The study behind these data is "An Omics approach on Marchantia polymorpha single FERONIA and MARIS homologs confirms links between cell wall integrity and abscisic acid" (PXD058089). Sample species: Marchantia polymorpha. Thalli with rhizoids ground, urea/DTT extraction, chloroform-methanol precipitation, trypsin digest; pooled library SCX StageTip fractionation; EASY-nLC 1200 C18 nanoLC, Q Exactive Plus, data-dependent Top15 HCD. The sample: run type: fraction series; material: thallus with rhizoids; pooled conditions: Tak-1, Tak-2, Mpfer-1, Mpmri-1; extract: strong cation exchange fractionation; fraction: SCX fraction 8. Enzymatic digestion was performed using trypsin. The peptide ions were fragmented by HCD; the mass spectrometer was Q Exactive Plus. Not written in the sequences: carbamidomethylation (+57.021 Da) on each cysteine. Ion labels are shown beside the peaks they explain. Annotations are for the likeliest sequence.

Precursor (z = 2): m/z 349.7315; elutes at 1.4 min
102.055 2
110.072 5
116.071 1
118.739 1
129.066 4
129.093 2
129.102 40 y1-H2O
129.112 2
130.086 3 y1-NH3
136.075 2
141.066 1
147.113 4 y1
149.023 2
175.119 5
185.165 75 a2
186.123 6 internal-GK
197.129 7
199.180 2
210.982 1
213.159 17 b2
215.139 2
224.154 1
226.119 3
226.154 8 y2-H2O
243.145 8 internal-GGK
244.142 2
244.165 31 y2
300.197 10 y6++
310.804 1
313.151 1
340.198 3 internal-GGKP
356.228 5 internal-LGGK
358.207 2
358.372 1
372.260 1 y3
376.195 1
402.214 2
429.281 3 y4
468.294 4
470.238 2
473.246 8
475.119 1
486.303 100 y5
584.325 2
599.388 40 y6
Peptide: VLGGKPK
Certainty: confident
PTMs: none
Mass error: -0.3 ppm
Share of listed intensity explained: 83%
Backbone bonds with an ion: 6 of 6
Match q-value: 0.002
Measured neutral mass: 697.448 Da
Residues the ladder does not order: none